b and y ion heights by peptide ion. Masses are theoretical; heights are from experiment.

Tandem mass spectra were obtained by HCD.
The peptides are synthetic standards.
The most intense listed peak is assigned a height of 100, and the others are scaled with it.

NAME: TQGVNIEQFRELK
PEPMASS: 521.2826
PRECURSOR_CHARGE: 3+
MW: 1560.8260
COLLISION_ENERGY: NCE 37
Mass | Relative intensity (%) | assignment
--- | --- | ---
147.113 | 36 | y1
230.114 | 48 | b2
260.197 | 31 | y2
287.135 | 15 | b3
346.708 | 1 | y5^2
386.203 | 2 | b4
389.239 | 3 | y3
410.737 | 5 | y6^2
475.259 | 16 | y7^2
500.246 | 2 | b5
531.801 | 17 | y8^2
545.341 | 16 | y4
588.822 | 35 | y9^2
613.330 | 3 | b6
638.356 | 8 | y10^2
666.867 | 26 | y11^2
692.409 | 37 | y5
820.468 | 52 | y6
949.510 | 100 | y7
1062.594 | 28 | y8
1176.637 | 26 | y9
1332.727 | 1 | y11

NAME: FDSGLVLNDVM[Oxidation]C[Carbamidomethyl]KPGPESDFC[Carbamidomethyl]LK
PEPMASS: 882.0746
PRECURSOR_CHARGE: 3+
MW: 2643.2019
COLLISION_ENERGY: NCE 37
Mass | Relative intensity (%) | assignment
--- | --- | ---
147.113 | 9 | y1
260.197 | 12 | y2
263.103 | 29 | b2
350.135 | 7 | b3
407.156 | 13 | b4
420.228 | 19 | y3
498.229 | 2 | y8^2
520.240 | 12 | b5
567.296 | 28 | y4
575.266 | 5 | y10^2
619.309 | 4 | b6
639.313 | 3 | y11^2
682.323 | 7 | y5
719.329 | 1 | y12^2
748.350 | 2 | b13^2
769.355 | 12 | y6
792.846 | 5 | y13^2
842.381 | 4 | y14^2
898.398 | 2 | y7
899.894 | 2 | y15^2
956.916 | 6 | y16^2
981.950 | 6 | b18^2
995.450 | 15 | y8
1013.458 | 5 | y17^2
1052.472 | 15 | y9
1062.992 | 3 | y18^2
1149.525 | 100 | y10
1277.620 | 8 | y11
1437.650 | 5 | y12
1584.686 | 2 | y13

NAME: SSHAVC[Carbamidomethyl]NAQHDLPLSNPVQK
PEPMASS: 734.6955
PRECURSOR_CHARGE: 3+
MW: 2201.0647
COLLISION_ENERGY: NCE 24
Mass | Relative intensity (%) | assignment
--- | --- | ---
147.113 | 10 | y1
275.171 | 21 | y2
312.130 | 26 | b3
383.167 | 35 | b4
441.756 | 10 | y8^2
471.293 | 17 | y4
482.236 | 15 | b5
546.736 | 11 | b10^2
585.336 | 4 | y5
604.249 | 77 | b11^2
624.341 | 23 | y11^2
660.791 | 100 | b12^2
672.367 | 8 | y6
709.318 | 8 | b13^2
756.309 | 5 | b7
765.860 | 9 | b14^2
780.910 | 8 | y14^2
785.452 | 5 | y7
809.376 | 5 | b15^2
827.346 | 5 | b8
860.925 | 26 | y15^2
866.397 | 26 | b16^2
882.504 | 96 | y8
910.460 | 58 | y16^2
914.923 | 5 | b17^2
945.978 | 58 | y17^2
955.405 | 26 | b9
964.458 | 13 | b18^2
995.588 | 22 | y9
1014.508 | 5 | y18^2
1028.487 | 10 | b19^2
1110.615 | 16 | y10
1320.575 | 8 | b12

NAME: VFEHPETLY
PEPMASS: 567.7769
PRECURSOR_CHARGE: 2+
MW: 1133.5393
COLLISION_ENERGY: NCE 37
Mass | Relative intensity (%) | assignment
--- | --- | ---
182.081 | 100 | y1
247.144 | 8 | b2
295.165 | 8 | y2
370.174 | 2 | b6^2
376.187 | 3 | b3
396.213 | 1 | y3
420.698 | 1 | b7^2
513.246 | 43 | b4
525.255 | 1 | y4
610.298 | 2 | b5
622.308 | 3 | y5
739.341 | 10 | b6
759.367 | 1 | y6
840.389 | 10 | b7
888.410 | 1 | y7
953.473 | 2 | b8
1035.478 | 1 | y8

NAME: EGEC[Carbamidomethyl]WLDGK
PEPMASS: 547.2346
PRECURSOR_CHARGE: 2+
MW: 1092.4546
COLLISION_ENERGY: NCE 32
Mass | Relative intensity (%) | assignment
--- | --- | ---
147.113 | 12 | y1
187.071 | 13 | b2
204.134 | 80 | y2
316.114 | 1 | b3
319.161 | 100 | y3
389.681 | 14 | y6^2
432.245 | 83 | y4
618.325 | 69 | y5
778.355 | 46 | y6
907.398 | 8 | y7
964.419 | 11 | y8

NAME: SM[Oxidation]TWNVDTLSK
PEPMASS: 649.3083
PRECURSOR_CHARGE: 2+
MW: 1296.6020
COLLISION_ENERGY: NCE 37
Mass | Relative intensity (%) | assignment
--- | --- | ---
147.113 | 37 | y1
234.145 | 82 | y2
235.075 | 100 | b2
336.122 | 30 | b3
347.229 | 26 | y3
448.277 | 47 | y4
563.304 | 52 | y5
662.372 | 36 | y6
776.415 | 67 | y7
962.494 | 37 | y8
1063.542 | 30 | y9

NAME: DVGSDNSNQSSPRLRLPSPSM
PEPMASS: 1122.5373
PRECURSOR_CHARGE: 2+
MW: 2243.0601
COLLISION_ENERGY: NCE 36
Mass | Relative intensity (%) | assignment
--- | --- | ---
150.058 | 6 | y1
215.103 | 27 | b2
237.090 | 21 | y2
272.124 | 24 | b3
334.143 | 100 | y3
359.156 | 10 | b4
421.175 | 11 | y4
474.183 | 7 | b5
518.228 | 14 | y5
577.329 | 8 | y10^2
620.845 | 4 | y11^2
631.312 | 9 | y6
675.258 | 5 | b7
728.390 | 5 | y13^2
787.413 | 11 | y7
807.385 | 12 | b15^2
885.949 | 24 | y16^2
900.497 | 12 | y8